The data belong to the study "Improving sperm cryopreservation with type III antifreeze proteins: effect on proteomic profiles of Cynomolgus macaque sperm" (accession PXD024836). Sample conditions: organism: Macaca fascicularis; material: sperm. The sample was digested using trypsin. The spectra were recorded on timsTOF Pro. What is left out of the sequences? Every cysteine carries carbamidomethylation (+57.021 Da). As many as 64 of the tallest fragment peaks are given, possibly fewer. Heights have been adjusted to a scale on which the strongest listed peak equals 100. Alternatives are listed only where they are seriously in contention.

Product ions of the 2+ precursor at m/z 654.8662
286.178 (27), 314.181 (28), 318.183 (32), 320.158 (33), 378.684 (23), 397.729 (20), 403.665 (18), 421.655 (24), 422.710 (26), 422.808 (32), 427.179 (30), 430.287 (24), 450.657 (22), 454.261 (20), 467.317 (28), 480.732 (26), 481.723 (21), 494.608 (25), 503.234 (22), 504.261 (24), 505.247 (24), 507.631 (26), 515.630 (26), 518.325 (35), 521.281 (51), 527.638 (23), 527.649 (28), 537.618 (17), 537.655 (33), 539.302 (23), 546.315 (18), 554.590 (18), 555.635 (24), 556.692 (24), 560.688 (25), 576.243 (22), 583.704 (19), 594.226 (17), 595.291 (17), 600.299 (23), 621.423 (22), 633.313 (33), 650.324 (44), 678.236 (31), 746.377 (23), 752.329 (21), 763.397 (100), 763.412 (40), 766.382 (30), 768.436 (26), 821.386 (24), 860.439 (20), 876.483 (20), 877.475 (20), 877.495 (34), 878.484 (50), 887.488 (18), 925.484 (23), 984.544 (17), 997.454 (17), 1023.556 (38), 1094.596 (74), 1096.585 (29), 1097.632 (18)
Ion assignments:
m/z 286.178: b3
m/z 504.261: y4-NH3
m/z 521.281: y4
m/z 650.324: y5
m/z 746.377: y6-NH3
m/z 763.412: y6
m/z 876.483: y7
m/z 1023.556: y8
m/z 1094.596: y9
Call: TIAFLLEQAFR
Estimated confidence: 0.99
Chemical formula: C62H97N15O16
Precursor error: -4.5 ppm
Observed mass: 1307.718 Da